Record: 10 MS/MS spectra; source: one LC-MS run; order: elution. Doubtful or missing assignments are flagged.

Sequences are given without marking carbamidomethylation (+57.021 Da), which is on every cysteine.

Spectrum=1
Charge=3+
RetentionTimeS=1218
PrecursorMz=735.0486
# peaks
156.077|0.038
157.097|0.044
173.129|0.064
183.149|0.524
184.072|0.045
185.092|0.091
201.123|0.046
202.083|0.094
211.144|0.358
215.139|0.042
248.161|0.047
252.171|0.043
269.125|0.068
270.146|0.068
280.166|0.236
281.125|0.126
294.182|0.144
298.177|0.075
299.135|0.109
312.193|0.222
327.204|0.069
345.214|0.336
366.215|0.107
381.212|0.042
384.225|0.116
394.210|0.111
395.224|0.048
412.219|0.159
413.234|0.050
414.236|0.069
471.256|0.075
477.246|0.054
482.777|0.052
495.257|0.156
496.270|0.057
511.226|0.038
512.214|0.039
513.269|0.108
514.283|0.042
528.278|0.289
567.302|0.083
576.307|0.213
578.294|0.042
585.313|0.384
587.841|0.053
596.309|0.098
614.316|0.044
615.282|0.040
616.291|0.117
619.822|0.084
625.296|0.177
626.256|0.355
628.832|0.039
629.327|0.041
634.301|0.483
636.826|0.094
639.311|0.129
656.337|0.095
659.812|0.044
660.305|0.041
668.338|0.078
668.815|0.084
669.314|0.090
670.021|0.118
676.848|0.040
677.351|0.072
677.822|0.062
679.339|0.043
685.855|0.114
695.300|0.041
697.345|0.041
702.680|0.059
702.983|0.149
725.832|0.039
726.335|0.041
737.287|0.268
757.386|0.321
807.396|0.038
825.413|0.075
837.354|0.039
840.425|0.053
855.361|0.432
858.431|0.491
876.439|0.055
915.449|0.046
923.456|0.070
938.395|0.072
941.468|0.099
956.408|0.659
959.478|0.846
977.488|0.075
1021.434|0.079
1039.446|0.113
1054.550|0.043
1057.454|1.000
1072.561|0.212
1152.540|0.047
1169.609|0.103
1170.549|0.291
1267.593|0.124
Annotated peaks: 512.21 (y(4)), 840.43 (y(7)), 477.25 (y(8)^2+), 1054.55 (y(9)), 668.34 (y(18)^3+), 201.12 (b(2)), 298.18 (b(3)), 280.17 (b(3)-H2O), 381.21 (b(4)-H2O), 173.13 (a(2))
Sequences that fit:
  LSPTVVGLS(ph)SKTLRATAS(ph)VR: 5%
  LSPTVVGLS(ph)S(ph)KTLRATASVR: 5%
  LSPTVVGLS(ph)SKTLRAT(ph)ASVR: 5%
  LSPT(ph)VVGLS(ph)SKTLRATASVR: 5%
Too few site-determining ions to place the modification firmly.

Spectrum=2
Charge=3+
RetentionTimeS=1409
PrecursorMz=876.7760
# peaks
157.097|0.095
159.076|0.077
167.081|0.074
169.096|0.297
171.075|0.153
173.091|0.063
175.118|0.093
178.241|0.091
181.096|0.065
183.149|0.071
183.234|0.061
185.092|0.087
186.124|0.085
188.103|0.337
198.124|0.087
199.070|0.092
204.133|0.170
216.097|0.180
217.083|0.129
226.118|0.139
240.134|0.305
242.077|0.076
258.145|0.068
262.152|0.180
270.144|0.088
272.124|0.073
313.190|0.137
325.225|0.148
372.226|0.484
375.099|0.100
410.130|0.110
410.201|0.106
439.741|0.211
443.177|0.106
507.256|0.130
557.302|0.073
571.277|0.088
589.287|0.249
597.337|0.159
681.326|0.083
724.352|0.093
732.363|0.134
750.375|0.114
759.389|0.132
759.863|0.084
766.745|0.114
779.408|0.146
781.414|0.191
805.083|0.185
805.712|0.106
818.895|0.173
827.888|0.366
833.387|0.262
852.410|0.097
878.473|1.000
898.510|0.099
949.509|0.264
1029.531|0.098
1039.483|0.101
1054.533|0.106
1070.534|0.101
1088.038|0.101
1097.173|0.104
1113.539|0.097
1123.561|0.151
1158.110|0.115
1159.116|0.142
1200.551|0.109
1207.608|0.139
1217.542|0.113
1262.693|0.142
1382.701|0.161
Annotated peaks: 204.13 (y(2)), 372.23 (y(4)), 597.34 (y(7)), 781.41 (y(9)), 878.47 (y(10)), 439.74 (y(10)^2+), 949.51 (y(11)), 216.10 (b(2)), 557.30 (b(11)^2+), 186.12 (y(2)-H2O), 258.15 (y(3)-NH3), 262.15 (y(6)-NH3^2+), 1158.11 (y(25)-H3PO4^2+), 199.07 (b(2)-NH3), 188.10 (a(2)), 226.12 (internal GPA), 240.13 (internal PAA), 270.14 (internal TPA), 410.20 (internal PSGPA), 507.26 (internal PPSGPA)
Sequences that fit:
  NTPAASTTQLKSS(ph)PSKAPPSGPAPAGK: 40%
  NTPAASTTQLKS(ph)SPSKAPPSGPAPAGK: 15%
  NTPAASTTQLKSSPS(ph)KAPPSGPAPAGK: 15%
  NTPAAS(ph)TTQLKSSPSKAPPSGPAPAGK: 10%
Too few site-determining ions to place the modification firmly.

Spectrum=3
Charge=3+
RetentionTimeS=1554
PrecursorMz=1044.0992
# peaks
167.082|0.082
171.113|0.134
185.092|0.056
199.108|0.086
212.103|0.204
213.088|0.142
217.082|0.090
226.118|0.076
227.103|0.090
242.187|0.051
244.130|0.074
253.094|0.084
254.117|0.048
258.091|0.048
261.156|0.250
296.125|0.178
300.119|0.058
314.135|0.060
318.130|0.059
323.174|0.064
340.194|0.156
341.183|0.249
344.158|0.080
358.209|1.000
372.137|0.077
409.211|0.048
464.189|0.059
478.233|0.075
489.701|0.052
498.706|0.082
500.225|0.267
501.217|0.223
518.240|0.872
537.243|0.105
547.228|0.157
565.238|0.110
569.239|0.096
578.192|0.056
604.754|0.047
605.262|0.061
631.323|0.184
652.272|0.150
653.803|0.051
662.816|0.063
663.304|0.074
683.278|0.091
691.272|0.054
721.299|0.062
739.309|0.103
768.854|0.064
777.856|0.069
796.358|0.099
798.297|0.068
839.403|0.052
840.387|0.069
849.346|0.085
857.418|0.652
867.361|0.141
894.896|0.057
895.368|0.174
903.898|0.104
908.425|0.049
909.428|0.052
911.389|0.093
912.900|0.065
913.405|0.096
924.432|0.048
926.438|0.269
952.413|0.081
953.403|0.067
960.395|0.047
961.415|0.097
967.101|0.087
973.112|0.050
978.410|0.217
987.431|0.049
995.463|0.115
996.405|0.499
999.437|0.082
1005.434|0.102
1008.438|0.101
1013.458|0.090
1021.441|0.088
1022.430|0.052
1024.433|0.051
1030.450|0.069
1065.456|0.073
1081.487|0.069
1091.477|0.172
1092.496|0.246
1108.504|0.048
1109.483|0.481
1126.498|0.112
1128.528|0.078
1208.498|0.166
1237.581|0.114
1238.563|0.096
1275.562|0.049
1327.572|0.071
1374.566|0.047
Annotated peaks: 261.16 (y(2)), 358.21 (y(3)), 518.24 (y(4)), 631.32 (y(5)), 857.42 (y(7)), 1208.50 (y(10)), 604.75 (y(10)^2+), 199.11 (b(2)), 314.14 (b(3)), 565.24 (b(6)), 652.27 (b(7)), 739.31 (b(8)), 867.36 (b(9)), 996.41 (b(10)), 498.71 (b(10)^2+), 1109.48 (b(11)), 1237.58 (b(12)), 662.82 (b(13)^2+), 777.86 (b(15)^2+), 244.13 (y(2)-NH3), 341.18 (y(3)-NH3), 501.22 (y(4)-NH3), 839.40 (y(7)-H2O), 840.39 (y(7)-NH3), 926.44 (y(8)-H3PO4), 296.13 (b(3)-H2O), 547.23 (b(6)-H2O), 721.30 (b(8)-H2O), 849.35 (b(9)-H2O), 489.70 (b(10)-H2O^2+), 1091.48 (b(11)-H2O), 653.80 (b(13)-H2O^2+), 768.85 (b(15)-H2O^2+), 912.90 (b(18)-H3PO4^2+), 171.11 (a(2)), 537.24 (a(6)), 1081.49 (a(11)), 167.08 (internal PS-H2O), 185.09 (internal PS), 212.10 (internal NP), 213.09 (internal PD), 217.08 (internal SE), 227.10 (internal PE), 242.19 (internal IK), 258.09 (internal CP), 300.12 (internal SET-H2O), 318.13 (internal SET), 372.14 (internal CPN), 464.19 (internal PDGGH), 691.27 (internal PSS(ph)PEI), 605.26 (y(10)^2+ M+1), 913.41 (b(18)-H3PO4^2+ M+1)
Sequences that fit:
  TPDGGHSSQEIKSETSS(ph)NPSS(ph)PEICPNK: 35%
  TPDGGHSSQEIKSETS(ph)SNPSS(ph)PEICPNK: 25%
  TPDGGHSSQEIKS(ph)ETSSNPSS(ph)PEICPNK: 20%
  TPDGGHSSQEIKSET(ph)SSNPSS(ph)PEICPNK: 15%
Too few site-determining ions to place the modification firmly.

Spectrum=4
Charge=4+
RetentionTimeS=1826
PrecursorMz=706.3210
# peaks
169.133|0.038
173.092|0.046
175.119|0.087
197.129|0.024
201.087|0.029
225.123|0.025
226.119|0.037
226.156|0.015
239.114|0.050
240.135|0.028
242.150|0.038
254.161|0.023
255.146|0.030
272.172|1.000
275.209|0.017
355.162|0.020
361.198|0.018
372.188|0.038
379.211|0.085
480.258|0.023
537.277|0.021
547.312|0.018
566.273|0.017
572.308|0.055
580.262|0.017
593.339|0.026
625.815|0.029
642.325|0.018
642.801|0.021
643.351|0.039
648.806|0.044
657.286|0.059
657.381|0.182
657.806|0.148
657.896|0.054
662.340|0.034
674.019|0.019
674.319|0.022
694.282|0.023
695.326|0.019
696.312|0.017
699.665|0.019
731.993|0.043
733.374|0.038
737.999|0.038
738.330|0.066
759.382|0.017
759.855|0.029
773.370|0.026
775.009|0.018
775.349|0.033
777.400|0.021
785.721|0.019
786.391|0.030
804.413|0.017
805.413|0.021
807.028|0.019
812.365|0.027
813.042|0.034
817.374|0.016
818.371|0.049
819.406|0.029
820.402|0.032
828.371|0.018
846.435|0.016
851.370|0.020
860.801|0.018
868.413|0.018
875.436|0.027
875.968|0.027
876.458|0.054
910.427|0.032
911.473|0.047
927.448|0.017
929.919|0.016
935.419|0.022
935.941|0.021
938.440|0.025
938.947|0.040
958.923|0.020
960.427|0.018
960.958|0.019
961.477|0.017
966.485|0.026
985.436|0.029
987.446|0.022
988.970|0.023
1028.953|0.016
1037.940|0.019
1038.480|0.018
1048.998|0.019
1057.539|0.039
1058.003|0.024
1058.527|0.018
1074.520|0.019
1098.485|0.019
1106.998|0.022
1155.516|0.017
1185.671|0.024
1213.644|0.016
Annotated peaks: 175.12 (y(1)), 272.17 (y(2)), 643.35 (y(5)), 1038.48 (y(8)), 242.15 (b(2)), 379.21 (b(3)), 480.26 (b(4)), 537.28 (b(5)), 820.40 (b(8)), 935.42 (b(9)), 254.16 (y(2)-H2O), 255.15 (y(2)-NH3), 225.12 (b(2)-NH3), 361.20 (b(3)-H2O), 695.33 (b(14)-H3PO4^2+), 226.12 (internal GPA), 372.19 (internal QKD)
Sequences that fit:
  LQHTGPADDGATRS(ph)PSIDS(ph)IQKDPR: 40%
  LQHTGPADDGATRS(ph)PS(ph)IDSIQKDPR: 25%
  LQHTGPADDGAT(ph)RS(ph)PSIDSIQKDPR: 5%
  LQHTGPADDGATRSPS(ph)IDS(ph)IQKDPR: 5%
Too few site-determining ions to place the modification firmly.

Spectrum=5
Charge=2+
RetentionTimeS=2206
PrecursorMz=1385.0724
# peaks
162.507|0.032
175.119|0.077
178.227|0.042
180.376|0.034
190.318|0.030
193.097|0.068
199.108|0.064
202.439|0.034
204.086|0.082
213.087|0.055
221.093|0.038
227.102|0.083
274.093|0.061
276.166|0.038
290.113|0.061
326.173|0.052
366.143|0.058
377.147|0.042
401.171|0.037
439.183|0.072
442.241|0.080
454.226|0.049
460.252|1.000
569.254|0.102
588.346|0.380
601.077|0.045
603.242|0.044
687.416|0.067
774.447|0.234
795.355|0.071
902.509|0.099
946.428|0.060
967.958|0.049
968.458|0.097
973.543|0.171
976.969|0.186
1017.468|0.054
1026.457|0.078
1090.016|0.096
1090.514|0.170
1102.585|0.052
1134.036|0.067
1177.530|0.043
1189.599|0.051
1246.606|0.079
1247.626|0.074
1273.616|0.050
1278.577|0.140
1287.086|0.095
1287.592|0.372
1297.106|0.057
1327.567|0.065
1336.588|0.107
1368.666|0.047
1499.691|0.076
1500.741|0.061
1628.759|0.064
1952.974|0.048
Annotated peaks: 175.12 (y(1)), 276.17 (y(2)), 460.25 (y(4)), 588.35 (y(5)), 687.42 (y(6)), 774.45 (y(7)), 902.51 (y(8)), 973.54 (y(9)), 1102.59 (y(10)), 221.09 (b(2)), 442.24 (y(4)-H2O), 290.11 (b(3)-H2O), 377.15 (b(4)-H2O), 603.24 (b(6)-H2O), 193.10 (a(2)), 199.11 (internal PE-CO), 213.09 (internal PD), 227.10 (internal PE), 326.17 (internal PDI), 439.18 (internal PEPD), 569.25 (internal PDIQD)
Sequences that fit:
  GYSSPEPDIQDS(ph)S(ph)GSEAQSVKPSTR: 25%
  GYSS(ph)PEPDIQDS(ph)SGSEAQSVKPSTR: 20%
  GYSSPEPDIQDS(ph)SGS(ph)EAQSVKPSTR: 15%
  GYSS(ph)PEPDIQDSS(ph)GSEAQSVKPSTR: 10%
Too few site-determining ions to place the modification firmly.

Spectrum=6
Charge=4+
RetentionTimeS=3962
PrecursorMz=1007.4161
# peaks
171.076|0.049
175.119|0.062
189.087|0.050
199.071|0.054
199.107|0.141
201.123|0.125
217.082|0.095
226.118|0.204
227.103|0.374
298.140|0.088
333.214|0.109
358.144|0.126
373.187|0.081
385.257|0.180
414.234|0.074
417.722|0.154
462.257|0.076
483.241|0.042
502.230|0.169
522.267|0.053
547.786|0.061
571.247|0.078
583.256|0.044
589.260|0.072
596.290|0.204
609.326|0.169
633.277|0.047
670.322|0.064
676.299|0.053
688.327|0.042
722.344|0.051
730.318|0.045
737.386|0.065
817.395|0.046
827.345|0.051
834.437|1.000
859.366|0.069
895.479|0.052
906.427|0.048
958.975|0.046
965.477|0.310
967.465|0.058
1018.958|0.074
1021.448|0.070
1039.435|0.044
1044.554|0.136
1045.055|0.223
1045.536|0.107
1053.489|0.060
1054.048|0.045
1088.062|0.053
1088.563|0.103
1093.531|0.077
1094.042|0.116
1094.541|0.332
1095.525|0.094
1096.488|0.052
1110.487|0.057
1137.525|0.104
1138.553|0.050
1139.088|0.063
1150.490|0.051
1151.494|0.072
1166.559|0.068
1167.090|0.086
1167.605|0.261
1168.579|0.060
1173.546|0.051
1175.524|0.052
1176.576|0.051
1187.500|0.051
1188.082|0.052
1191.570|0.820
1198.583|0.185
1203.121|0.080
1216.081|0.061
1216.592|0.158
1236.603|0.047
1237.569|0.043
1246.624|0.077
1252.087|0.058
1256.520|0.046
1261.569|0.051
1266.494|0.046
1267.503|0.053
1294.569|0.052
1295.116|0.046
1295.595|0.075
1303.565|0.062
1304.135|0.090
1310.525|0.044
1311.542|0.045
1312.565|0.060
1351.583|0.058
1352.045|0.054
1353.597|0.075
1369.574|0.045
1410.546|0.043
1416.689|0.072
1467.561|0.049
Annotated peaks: 333.21 (y(3)), 462.26 (y(4)), 609.33 (y(5)), 737.39 (y(6)), 834.44 (y(7)), 417.72 (y(7)^2+), 965.48 (y(8)), 483.24 (y(8)^2+), 1191.57 (y(10)), 596.29 (y(10)^2+), 414.23 (b(4)), 1266.49 (b(11)), 1410.55 (b(13)), 1467.56 (b(14)), 1110.49 (y(20)-H3PO4^2+), 199.11 (b(4)-NH3^2+), 1312.57 (b(13)-H3PO4), 1369.57 (b(14)-H3PO4), 201.12 (a(2)), 358.14 (internal PEM), 373.19 (internal PQF), 502.23 (internal PQFE), 583.26 (internal PEMPQ), 589.26 (internal PQFES), 688.33 (internal PQFESV), 1267.50 (b(11) M+1)
Sequences that fit:
  DLKGPS(ph)SQEDESGGLEDS(ph)PDRGACSTPEMPQFESVK: 25%
  DLKGPSS(ph)QEDESGGLEDS(ph)PDRGACSTPEMPQFESVK: 25%
  DLKGPS(ph)SQEDESGGLEDSPDRGACST(ph)PEMPQFESVK: 10%
  DLKGPSS(ph)QEDESGGLEDSPDRGACST(ph)PEMPQFESVK: 10%
Too few site-determining ions to place the modification firmly.

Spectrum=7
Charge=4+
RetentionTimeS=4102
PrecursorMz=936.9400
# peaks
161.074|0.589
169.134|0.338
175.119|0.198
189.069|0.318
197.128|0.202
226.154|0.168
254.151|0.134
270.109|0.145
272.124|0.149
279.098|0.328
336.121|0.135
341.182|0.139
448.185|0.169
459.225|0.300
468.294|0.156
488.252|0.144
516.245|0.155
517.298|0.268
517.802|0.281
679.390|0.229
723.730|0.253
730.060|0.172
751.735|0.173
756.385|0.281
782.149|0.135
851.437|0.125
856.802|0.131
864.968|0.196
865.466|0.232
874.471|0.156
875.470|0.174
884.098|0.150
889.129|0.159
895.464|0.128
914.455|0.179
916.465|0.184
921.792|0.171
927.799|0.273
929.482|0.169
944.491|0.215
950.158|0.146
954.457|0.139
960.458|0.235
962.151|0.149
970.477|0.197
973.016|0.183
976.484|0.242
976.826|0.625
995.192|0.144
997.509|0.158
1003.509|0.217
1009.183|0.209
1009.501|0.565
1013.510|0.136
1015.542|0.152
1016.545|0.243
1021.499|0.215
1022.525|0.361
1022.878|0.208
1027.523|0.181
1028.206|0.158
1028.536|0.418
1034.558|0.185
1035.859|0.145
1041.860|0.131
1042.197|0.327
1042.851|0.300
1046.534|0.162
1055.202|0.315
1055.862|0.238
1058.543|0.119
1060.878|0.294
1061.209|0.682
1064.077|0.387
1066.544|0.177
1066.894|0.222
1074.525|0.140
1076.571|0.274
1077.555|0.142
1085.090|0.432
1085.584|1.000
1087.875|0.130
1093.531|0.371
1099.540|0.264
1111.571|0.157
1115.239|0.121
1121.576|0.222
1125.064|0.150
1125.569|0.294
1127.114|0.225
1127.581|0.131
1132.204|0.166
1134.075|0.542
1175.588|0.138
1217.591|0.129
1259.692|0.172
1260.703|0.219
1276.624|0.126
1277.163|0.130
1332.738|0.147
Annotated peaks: 175.12 (y(1)), 468.29 (y(4)), 679.39 (y(6)), 517.30 (y(9)^2+), 1021.50 (y(20)^2+), 1134.08 (y(22)^2+), 756.39 (y(22)^3+), 884.10 (y(25)^3+), 921.79 (y(26)^3+), 1074.53 (y(30)^3+), 1093.53 (y(31)^3+), 189.07 (b(2)), 864.97 (y(17)-H3PO4^2+), 1085.09 (y(22)-H3PO4^2+), 1125.06 (y(22)-H2O^2+), 1125.57 (y(22)-NH3^2+), 1175.59 (y(23)-H3PO4^2+), 161.07 (a(2)), 254.15 (internal GPV), 270.11 (internal DGP), 336.12 (internal YDG), 459.23 (internal PVFD), 517.80 (y(9)^2+ M+1), 865.47 (y(17)-H3PO4^2+ M+1), 1085.58 (y(22)-H3PO4^2+ M+1)
Sequences that fit:
  GMYDGPVFDLTTT(ph)PKGGTPAGSTRGS(ph)PTRPNPPVR: 40%
  GMYDGPVFDLTTT(ph)PKGGTPAGS(ph)TRGSPTRPNPPVR: 15%
  GMYDGPVFDLT(ph)TTPKGGTPAGSTRGS(ph)PTRPNPPVR: 10%
  GMYDGPVFDLTTT(ph)PKGGTPAGST(ph)RGSPTRPNPPVR: 5%
Too few site-determining ions to place the modification firmly.

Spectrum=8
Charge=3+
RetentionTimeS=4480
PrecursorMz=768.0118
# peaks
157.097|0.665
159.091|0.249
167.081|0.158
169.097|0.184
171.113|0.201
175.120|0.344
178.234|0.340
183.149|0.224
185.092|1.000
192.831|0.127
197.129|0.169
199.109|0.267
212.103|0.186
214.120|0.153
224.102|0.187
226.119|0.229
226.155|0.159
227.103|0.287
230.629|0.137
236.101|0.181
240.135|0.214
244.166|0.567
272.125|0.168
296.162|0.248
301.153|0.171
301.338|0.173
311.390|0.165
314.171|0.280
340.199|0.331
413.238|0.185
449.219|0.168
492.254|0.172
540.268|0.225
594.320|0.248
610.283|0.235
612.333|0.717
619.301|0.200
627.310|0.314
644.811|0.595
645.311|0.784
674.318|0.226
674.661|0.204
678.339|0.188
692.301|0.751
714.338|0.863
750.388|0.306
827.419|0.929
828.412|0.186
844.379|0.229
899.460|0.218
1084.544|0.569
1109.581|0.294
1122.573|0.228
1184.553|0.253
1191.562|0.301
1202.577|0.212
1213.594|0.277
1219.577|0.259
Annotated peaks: 244.17 (y(2)), 692.30 (y(6)), 1219.58 (y(11)), 610.28 (y(11)^2+), 185.09 (b(2)), 272.13 (b(3)), 226.16 (y(2)-H2O), 594.32 (y(6)-H3PO4), 167.08 (b(2)-H2O), 157.10 (a(2)), 340.20 (internal PNK), 159.09 (immonium W)
Sequences that fit:
  SPSPTFS(ph)WLPNKTSPPSS(ph)PK: 15%
  SPSPTFS(ph)WLPNKTS(ph)PPSSPK: 10%
  SPSPT(ph)FSWLPNKTSPPSS(ph)PK: 10%
  SPSPT(ph)FSWLPNKTS(ph)PPSSPK: 10%
Too few site-determining ions to place the modification firmly.

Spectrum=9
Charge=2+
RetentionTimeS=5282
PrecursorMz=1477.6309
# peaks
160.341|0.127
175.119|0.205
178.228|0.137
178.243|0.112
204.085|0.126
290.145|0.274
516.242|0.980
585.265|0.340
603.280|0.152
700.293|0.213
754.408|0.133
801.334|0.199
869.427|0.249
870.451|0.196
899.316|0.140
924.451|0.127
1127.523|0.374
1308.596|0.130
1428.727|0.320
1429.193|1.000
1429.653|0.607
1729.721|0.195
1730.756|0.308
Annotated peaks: 175.12 (y(1)), 290.15 (y(2)), 516.24 (y(4)), 899.32 (y(7)), 801.33 (y(13)^2+), 754.41 (b(6)), 869.43 (b(7)), 1127.52 (b(9)), 585.27 (y(5)-H3PO4), 700.29 (y(6)-H3PO4)
Sequences that fit:
  KTTLYFDEEPELEMESLTDS(ph)PEDR: 85%
Molecular formula: C123H189N28O52PS
Bonds covered: 8 of 23

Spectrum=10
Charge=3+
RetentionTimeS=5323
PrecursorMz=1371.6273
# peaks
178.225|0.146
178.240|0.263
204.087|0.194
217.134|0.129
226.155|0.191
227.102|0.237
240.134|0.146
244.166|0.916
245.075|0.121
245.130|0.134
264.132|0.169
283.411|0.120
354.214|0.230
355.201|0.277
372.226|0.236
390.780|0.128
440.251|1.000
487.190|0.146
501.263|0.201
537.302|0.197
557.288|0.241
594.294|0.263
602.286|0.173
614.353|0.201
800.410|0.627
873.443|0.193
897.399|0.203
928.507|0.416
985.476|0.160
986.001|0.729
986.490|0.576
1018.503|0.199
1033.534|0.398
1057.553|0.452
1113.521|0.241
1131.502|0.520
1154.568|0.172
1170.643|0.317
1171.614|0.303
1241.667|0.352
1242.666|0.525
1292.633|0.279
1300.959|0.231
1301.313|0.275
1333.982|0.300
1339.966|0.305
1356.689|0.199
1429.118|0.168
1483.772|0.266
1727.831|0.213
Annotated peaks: 244.17 (y(2)), 372.23 (y(3)), 501.26 (y(4)), 614.35 (y(5)), 800.41 (y(7)), 928.51 (y(8)), 1057.55 (y(9)), 1170.64 (y(10)), 1241.67 (y(11)), 1483.77 (y(13)), 985.48 (y(17)^2+), 1131.50 (b(10)), 226.16 (y(2)-H2O), 354.21 (y(3)-H2O), 355.20 (y(3)-NH3), 440.25 (b(4)-H3PO4), 537.30 (b(5)-H3PO4), 1033.53 (b(10)-H3PO4), 217.13 (internal PF-CO), 227.10 (internal PE), 245.08 (internal ED), 245.13 (internal PF), 1242.67 (y(11) M+1)
Sequences that fit:
  KLES(ph)PPPSTNPFLEDETT(ph)PEMEELALEKGELEQPK: 60%
  KLES(ph)PPPSTNPFLEDET(ph)TPEMEELALEKGELEQPK: 25%
Too few site-determining ions to place the modification firmly.

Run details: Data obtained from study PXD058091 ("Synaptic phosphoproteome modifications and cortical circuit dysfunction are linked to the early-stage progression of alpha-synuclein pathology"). Sample organism: Mus musculus. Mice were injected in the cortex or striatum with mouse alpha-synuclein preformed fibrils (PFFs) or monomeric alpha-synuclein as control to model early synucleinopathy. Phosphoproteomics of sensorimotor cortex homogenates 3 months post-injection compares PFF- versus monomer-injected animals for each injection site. The peptides result from digestion with trypsin. MS2 spectra: HCD, acquired on Orbitrap Fusion Lumos.